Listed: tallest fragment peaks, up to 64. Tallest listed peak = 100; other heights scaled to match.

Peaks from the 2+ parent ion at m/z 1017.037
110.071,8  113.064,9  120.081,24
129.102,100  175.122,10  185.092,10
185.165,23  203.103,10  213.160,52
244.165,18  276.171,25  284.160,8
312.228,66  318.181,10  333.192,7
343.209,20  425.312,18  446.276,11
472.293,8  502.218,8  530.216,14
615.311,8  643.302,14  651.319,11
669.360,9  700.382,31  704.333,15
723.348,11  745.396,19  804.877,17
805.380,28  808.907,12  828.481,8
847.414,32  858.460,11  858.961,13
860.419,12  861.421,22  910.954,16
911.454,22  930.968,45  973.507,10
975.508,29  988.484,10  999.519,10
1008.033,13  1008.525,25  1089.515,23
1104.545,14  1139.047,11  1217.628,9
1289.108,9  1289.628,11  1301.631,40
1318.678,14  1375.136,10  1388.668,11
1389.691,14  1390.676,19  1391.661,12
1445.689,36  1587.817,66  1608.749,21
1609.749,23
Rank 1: IGFKPTATLMIDQQTVNR (very likely, 90%)
Modified residues: none
Calculated mass: 2032.0775 Da
Source protein: Chorismate synthase (aroC, B2UNJ5)
Species: Akkermansia muciniphila
Observed mass: 2032.059 Da
Marked peaks: 120.081 = imm(F) | 175.122 = y(1) | 318.181 = b(3) | 333.192 = int GFK | 446.276 = b(4) | 745.396 = y(6) | 858.460 = y(15)^2 | 858.961 = y(15)^2 isotope | 860.419 = y(7) | 973.507 = y(8) | 1008.033 = precursor-H2O^2 | 1008.525 = precursor-NH3^2 | 1104.545 = y(9) | 1217.628 = y(10) | 1318.678 = y(11) | 1587.817 = y(14)
Probably mixed in: VIVIYGSPNDKPFMEPAR (2+, m/z 1017.03): 213.160 = b(2) | 312.228 = b(3) | 343.209 = y(3) | 425.312 = b(4) | 847.414 = y(7) | 975.508 = y(8) | 1301.631 = y(11) | 1388.668 = y(12) | 1445.689 = y(13) | 1608.749 = y(14)

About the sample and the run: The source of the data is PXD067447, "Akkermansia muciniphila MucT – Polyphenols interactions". The analysed material came from Akkermansia muciniphila ATCC BAA-835. The sample: strain: MucT (ATCC BAA-835); material: cells; medium: basal medium; treatment: vehicle control; time: 21 h. The protein sample was treated with trypsin for digestion. Mass spectrometer Orbitrap Exploris 480, fragmentation HCD.